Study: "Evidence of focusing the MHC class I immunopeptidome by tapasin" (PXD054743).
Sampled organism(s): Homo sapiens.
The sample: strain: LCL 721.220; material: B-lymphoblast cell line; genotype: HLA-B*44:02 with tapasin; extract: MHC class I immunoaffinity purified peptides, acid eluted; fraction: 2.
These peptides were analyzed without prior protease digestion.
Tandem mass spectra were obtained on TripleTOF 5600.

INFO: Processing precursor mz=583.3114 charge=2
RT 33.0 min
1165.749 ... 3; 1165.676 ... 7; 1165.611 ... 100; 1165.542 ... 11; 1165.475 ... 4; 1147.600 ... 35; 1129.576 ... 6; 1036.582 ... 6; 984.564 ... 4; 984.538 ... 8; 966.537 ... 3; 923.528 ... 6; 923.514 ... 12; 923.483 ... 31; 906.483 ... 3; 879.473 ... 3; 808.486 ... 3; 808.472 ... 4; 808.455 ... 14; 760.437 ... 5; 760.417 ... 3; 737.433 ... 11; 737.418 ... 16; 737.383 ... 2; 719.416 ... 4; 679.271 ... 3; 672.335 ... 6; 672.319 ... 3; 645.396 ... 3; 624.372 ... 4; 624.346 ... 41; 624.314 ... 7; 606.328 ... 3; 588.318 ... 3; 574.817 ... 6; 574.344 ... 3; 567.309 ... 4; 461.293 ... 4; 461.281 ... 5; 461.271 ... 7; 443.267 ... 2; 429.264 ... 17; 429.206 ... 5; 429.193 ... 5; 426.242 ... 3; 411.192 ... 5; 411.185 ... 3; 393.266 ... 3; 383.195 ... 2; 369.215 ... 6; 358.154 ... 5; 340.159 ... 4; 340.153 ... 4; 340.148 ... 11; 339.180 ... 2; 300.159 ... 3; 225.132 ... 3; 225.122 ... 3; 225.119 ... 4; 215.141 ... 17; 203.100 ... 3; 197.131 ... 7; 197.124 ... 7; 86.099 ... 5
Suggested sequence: EIDAIGTKRY, very high, 99%
Bond coverage: 7 of 9 | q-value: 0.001 | Source protein: 26S proteasome regulatory subunit 4 (PSMC1, P62191) | Taxon: Homo sapiens | Residues the ladder does not order: T7-R9
Interpreted peaks: 567.309 (y4) | 624.346 (y5 +G) | 737.433 (y6 +I) | 369.215 (y6 2+) | 808.472 (y7 +A) | 923.483 (y8 +D) | 1036.582 (y9 +I) | 358.154 (b3 +EID) | 429.193 (b4 +A) | 984.538 (b9) | 606.328 (y5-H2O) | 719.416 (y6-H2O) | 906.483 (y8-NH3) | 225.122 (b2-H2O) | 340.148 (b3-H2O) | 411.185 (b4-H2O) | 966.537 (b9-H2O) | 215.141 (a2) | 1165.611 (parent) | 443.267 (int. GTKR) | 86.099 (immonium L/I)